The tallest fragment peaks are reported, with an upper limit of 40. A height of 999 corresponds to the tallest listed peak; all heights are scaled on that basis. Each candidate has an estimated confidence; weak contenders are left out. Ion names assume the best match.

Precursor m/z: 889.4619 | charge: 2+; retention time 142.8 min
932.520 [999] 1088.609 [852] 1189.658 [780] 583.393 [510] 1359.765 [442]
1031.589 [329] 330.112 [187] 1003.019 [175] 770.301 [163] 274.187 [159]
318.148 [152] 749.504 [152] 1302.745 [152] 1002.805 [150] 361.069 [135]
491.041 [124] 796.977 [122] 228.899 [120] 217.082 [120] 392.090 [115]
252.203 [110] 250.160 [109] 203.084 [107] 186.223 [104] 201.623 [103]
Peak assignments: 274.187: y2; 583.393: y5; 932.520: y8; 1031.589: y9; 1088.609: y10; 1189.658: y11; 1302.745: y12; 1359.765: y13; 217.082: b2; 330.112: b3-H2O; 203.084: internal MA
Ranked matches: {"DTMAGLTGVGYEPLVVR": "secure, 99%"}
Molecular formula: C78H128N20O25S | Share of listed intensity explained: 72%

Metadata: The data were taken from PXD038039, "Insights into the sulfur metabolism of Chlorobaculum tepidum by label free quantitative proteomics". Taxonomy: Chlorobaculum tepidum TLS. Recorded for this sample: material: whole cell lysate; time: 40 hours post incubation. Proteolytic enzyme: trypsin. The peptide ions were fragmented by HCD.